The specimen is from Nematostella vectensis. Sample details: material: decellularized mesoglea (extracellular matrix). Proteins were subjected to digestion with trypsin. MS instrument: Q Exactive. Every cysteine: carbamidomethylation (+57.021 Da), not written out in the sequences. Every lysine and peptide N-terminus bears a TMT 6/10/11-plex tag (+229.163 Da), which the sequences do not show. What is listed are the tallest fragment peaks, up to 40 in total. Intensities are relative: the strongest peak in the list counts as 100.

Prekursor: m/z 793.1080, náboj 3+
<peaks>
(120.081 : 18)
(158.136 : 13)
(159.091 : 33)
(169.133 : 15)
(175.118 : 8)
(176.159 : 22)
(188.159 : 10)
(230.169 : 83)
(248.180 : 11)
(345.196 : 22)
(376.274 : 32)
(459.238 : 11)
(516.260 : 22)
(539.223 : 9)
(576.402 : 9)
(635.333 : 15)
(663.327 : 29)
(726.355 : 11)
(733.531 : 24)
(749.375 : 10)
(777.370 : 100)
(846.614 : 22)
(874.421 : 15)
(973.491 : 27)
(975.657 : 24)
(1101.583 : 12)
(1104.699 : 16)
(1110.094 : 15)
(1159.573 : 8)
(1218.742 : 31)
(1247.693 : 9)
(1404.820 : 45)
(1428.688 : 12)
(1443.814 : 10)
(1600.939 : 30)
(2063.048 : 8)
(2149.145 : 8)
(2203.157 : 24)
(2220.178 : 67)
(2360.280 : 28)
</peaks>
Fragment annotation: 376.274 [y1 +K]; 733.531 [y2 +K]; 846.614 [y3 +I]; 975.657 [y4 +E]; 1104.699 [y5 +E]; 1218.742 [y6 +N]; 1404.820 [y7 +W]; 1600.939 [y9 +PV]; 345.196 [b1 +D]; 459.238 [b2 +N]; 516.260 [b3 +G]; 663.327 [b4 +F]; 777.370 [b5 +N]; 874.421 [b6 +P]; 973.491 [b7 +V]; 1159.573 [b8 +W]; 635.333 [a4]; 749.375 [a5]; 120.081 [Imm-F]; 159.091 [Imm-W]; 230.169 [intact tag]
Likeliest peptide: DNGFNPVWNEEIKK
Est. probability: 99%
PTMs: only the fixed ones | Chemical formula: C100[13C]12H172N23[15N]3O30 | Precursor error: -1.0 ppm | Matched intensity: 67% | Protein match: Phosphoinositide phospholipase C (NEMVEDRAFT_v1g114299, A7SDH9) | Location: 589-602 | Organism: Nematostella vectensis